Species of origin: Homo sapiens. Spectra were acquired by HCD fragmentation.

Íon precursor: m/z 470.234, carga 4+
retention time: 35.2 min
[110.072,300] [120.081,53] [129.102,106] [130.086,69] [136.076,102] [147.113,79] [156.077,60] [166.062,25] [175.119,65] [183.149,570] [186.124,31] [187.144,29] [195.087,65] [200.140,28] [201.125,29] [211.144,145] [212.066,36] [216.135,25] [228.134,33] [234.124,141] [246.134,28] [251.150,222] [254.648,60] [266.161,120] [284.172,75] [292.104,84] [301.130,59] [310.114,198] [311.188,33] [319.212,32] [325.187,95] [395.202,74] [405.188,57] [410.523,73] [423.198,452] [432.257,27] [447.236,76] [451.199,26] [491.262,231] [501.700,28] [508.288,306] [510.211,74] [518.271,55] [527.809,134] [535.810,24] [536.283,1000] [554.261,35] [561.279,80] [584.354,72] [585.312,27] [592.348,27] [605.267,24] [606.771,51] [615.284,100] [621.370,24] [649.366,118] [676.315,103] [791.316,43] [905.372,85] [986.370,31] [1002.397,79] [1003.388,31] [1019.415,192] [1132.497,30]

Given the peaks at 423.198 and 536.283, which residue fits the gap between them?
The interval measures 113.085 and matches leucine or isoleucine (L/I), residue mass 113.084.

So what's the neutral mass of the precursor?
Mass (neutral) 1876.907 Da, computed as (m/z − 1.00728) × 4.

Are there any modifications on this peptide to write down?
No.

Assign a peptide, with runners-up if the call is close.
{"IHGDLLPINNDDNYHK": "very strong"}

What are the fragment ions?
110.072 imm H, 129.102 y1-H2O, 130.086 y1-NH3, 136.076 imm Y, 147.113 y1, 183.149 LP-CO internal, 195.087 HG internal, 200.140 IN-CO internal, 211.144 LP internal, 228.134 IN internal, 251.150 b2, 266.161 y2-H2O, 284.172 y2, 301.130 YH internal, 310.114 HGD internal, 325.187 b6 2+, 395.202 a4, 405.188 b4-H2O, 410.523 y10 3+, 423.198 b4, 447.236 y3, 501.700 y8-NH3 2+, 508.288 a5, 510.211 y8 2+, 518.271 b5-H2O, 536.283 b5, 554.261 PINND internal, 561.279 y4, 606.771 y10-NH3 2+, 615.284 y10 2+, 621.370 a6, 649.366 b6, 905.372 y7, 1002.397 y8-NH3, 1019.415 y8, 1132.497 y9

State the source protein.
Partitioning defective 6 homolog beta (PARD6B, Q9BYG5), residues 65 to 80.

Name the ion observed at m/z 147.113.
The ion y1 accounts for m/z 147.113: the last residue (K), charge 1+.

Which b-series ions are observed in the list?
b2, b4, b5 and b6.